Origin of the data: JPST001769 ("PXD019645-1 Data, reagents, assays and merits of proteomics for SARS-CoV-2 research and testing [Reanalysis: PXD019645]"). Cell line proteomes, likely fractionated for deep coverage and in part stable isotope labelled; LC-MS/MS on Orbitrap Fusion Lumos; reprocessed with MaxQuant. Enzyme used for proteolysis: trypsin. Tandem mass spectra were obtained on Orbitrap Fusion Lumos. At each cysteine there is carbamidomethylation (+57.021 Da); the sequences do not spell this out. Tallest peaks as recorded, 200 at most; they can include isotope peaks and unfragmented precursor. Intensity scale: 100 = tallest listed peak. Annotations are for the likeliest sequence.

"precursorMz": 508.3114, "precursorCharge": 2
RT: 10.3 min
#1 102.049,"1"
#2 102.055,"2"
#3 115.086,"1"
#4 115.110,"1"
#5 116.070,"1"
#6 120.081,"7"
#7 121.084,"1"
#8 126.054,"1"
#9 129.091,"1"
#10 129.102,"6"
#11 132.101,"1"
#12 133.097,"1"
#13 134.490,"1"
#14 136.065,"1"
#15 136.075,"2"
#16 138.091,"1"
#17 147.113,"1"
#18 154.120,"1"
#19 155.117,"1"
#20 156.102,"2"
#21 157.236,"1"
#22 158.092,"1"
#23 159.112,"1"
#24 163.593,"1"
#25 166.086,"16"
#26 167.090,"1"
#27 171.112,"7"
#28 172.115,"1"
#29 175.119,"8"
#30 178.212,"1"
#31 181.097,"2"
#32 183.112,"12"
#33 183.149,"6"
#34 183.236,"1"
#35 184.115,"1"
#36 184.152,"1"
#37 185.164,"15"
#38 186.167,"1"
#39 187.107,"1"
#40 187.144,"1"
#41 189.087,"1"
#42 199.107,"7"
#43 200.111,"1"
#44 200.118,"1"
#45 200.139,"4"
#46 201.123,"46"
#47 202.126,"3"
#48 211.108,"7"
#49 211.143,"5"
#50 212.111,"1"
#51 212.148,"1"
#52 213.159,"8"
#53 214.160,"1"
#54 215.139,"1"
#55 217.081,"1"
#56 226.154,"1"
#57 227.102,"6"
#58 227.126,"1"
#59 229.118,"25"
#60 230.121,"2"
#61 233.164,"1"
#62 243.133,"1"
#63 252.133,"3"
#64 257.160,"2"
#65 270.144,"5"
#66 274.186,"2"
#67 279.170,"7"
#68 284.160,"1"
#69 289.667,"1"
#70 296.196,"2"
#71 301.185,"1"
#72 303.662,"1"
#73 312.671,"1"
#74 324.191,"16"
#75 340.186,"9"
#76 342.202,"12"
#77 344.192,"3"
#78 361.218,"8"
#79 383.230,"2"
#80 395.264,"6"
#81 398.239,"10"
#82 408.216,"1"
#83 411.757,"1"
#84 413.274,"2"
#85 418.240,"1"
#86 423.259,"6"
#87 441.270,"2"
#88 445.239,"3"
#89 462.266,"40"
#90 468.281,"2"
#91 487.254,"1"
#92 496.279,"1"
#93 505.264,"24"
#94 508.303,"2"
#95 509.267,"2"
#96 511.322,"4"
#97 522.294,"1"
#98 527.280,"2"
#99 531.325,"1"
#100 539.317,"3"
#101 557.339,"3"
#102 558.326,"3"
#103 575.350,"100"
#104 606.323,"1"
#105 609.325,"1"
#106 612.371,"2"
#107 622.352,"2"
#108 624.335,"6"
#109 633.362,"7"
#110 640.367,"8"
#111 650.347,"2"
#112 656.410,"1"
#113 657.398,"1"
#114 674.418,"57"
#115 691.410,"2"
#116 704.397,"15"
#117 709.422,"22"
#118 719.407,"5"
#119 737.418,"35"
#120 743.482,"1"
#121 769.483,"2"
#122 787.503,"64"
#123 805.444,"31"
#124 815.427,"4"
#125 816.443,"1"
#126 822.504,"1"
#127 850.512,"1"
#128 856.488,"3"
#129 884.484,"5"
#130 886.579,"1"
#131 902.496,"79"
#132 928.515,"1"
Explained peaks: y1 (175.119), y2 (274.186), y3 (361.218), y4 (462.266), y5 (575.350), y6 (674.418), y7 (787.503), b2 (229.118), b3 (342.202), b4 (441.270), y1-NH3 (158.092), y2-NH3 (257.160), y3-NH3 (344.192), y4-NH3 (445.239), y5-H2O (557.339), y5-NH3 (558.326), y5-H2O²⁺ (279.170), y6-H2O (656.410), b2-H2O (211.108), b3-H2O (324.191), b4-H2O (423.259), a1 (102.055), a2 (201.123), a4 (413.274), internal-SV-CO (159.112), internal-VL-CO (185.164), internal-SV (187.107), internal-LT-CO (187.144), internal-TS (189.087), internal-VL (213.159), internal-LT (215.139), internal-VL-CO iso1 (186.167), a2 iso1 (202.126), b2-H2O iso1 (212.111), internal-VL iso1 (214.160), b2 iso1 (230.121)
Proposed peptide: EVLVLTSVR [secure, 99%]
Modifications: none | Formula: C45H82N12O14 | Calculated monoisotopic mass: 1014.6073 Da | Intensity explained: 52% | Bonds covered: 7 of 8 | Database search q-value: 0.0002 | Precursor neutral mass: 1014.608 Da | Residues whose order the peaks leave open: E1-V2